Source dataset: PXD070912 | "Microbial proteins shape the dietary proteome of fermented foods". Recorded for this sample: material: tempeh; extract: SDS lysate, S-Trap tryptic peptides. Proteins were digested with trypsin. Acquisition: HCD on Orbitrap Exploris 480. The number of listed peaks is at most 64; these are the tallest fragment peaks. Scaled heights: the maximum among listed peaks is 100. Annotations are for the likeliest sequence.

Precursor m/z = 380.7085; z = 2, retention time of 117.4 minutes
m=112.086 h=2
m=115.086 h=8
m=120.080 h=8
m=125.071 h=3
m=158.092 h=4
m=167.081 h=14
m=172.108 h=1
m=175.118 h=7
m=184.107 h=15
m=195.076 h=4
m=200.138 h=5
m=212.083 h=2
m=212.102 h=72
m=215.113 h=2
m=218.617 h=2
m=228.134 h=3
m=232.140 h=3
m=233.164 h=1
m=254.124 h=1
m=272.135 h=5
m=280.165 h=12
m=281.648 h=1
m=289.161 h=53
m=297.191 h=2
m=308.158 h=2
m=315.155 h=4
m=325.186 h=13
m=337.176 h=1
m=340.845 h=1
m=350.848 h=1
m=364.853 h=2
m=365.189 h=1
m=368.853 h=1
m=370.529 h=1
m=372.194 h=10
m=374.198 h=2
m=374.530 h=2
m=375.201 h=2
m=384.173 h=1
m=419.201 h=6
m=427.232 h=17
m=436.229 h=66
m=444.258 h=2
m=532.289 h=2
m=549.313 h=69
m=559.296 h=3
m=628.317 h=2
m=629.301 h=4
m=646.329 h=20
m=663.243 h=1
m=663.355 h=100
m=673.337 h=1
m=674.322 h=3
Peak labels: y1 +R = 175.12 | y2 +G = 232.14 | y3 +G = 289.16 | y4 +F = 436.23 | y4^2+ = 218.62 | y5 +L = 549.31 | y6 +N = 663.36 | b2 +PN = 212.10 | b3 +L = 325.19 | y1-17 = 158.09 | y2-17 = 215.11 | y3-17 = 272.14 | y4-17 = 419.20 | y5-17 = 532.29 | y6-17 = 646.33 | b2-17 = 195.08 | b3-17 = 308.16 | a2 = 184.11 | a3 = 297.19 | precursor-17^2+ = 372.19 | internal-NL-28 = 200.14 | internal-NL = 228.13 | internal-NLF = 375.20 | immonium R-17 = 112.09 | immonium F = 120.08
Possible peptides:
- PNLFGGR	probable
- PNIFGGR	outside chance
Mass alone cannot separate the I and L versions.
PTMs: none | Elemental formula: C34H53N11O9 | Calculated monoisotopic mass: 759.4028 Da | Error: -0.4 ppm | Explained intensity: 84% | Termini: one end was not made by the enzyme | Residues the ladder does not order: none